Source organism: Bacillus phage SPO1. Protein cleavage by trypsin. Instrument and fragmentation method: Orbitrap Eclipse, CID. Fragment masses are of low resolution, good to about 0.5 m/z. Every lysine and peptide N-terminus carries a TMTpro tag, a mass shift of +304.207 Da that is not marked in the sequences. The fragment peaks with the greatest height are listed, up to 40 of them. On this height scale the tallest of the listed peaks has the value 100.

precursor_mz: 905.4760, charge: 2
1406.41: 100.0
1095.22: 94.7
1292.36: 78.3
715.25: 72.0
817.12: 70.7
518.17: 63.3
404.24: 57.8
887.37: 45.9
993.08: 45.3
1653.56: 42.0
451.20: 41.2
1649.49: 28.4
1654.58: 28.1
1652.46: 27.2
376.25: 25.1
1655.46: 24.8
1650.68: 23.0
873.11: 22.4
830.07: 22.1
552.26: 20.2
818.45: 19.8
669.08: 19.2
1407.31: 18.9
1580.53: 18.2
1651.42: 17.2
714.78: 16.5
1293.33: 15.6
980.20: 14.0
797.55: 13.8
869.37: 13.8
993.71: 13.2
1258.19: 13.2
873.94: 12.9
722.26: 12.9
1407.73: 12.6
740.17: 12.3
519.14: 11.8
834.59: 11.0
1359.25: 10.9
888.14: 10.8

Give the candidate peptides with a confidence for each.
VNPSDYDYTK [almost certain]

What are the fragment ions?
451.20 y1+, 552.26 y2+, 715.25 y3+, 830.07 y4+, 993.08 y5+, 1292.36 y8+, 1406.41 y9+, 404.24 b1+, 518.17 b2+, 817.12 b5+, 980.20 b6+, 1095.22 b7+, 1258.19 b8+, 1359.25 b9+, 376.25 a1+, 519.14 b2+ M+1, 1293.33 y8+ M+1, 1407.31 y9+ M+1

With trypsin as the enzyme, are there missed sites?
It has none.

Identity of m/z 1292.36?
m/z 1292.36, ion y8+, the last 8 residues (PSDYDYTK), charge 1+.